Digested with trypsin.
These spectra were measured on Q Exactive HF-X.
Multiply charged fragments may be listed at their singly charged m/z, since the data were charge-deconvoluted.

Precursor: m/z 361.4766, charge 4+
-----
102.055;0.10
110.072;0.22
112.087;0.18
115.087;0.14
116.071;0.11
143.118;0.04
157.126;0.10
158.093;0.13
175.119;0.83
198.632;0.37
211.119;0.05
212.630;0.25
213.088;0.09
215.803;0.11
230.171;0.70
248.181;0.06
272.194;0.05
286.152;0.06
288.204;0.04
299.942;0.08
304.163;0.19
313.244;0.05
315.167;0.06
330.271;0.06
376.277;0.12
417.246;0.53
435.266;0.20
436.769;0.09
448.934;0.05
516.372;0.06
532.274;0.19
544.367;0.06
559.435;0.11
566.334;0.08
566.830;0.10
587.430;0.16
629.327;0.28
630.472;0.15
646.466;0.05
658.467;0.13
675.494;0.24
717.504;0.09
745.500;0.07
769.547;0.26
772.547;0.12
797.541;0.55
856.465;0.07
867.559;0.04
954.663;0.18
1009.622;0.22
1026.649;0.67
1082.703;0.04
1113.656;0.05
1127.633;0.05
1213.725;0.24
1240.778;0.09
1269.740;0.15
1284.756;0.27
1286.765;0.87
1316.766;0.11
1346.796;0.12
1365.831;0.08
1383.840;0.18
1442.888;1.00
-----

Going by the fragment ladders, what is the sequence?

For precursor m/z 361.4766 and charge 4+: neutral mass 1441.877 Da.

Take water plus a proton (19.018) as the start and read the y series from the C-terminus:
y1 175.119: +156.101 = R
y2 304.163: +129.044 = E
y3 417.246: +113.083 = L/I
y4 532.274: +115.028 = D
y5 629.327: +97.053 = P
y7 856.465: +227.138 = a gap that may be A + R, or L/I + N, or Q + V (this step gives no order)
Between the last y ion and the whole peptide (MH+): 586.42 = K(+229.16) with the terminal +229.16

For the b series, read from the N-terminus and start from a proton (1.007):
b1 587.430: +586.423 = K(+229.16) with the terminal +229.16
b2 658.467: +71.037 = A
b? 1026.649: +368.182 = a gap, not read here
Delta (MH+ - H2O - last b): 398.23 = a gap, not read here

The complement of y 629.327 lies 156.10 from b 658.467: R

Match = (tmt)-K(tmt)ARPDLER, mass (calc.) = 1441.877 Da. Caveat: nothing in these steps tells L from I.

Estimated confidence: confident
Annotated peaks: immonium E = 102.055 | immonium R-17 = 112.087 | y1-17 = 158.093 | y1 = 175.119 | intact tag = 230.171 | b3^3 = 272.194 | y2-18 = 286.152 | y2 = 304.163 | y5^2 = 315.167 | y3 = 417.246 | y4 = 532.274 | a1 = 559.435 | b1 = 587.430 | y5 = 629.327 | a2 = 630.472 | b2 = 658.467 | b3-17 = 797.541 | y7 = 856.465 | b5-17 = 1009.622 | b5 = 1026.649 | parent = 1442.888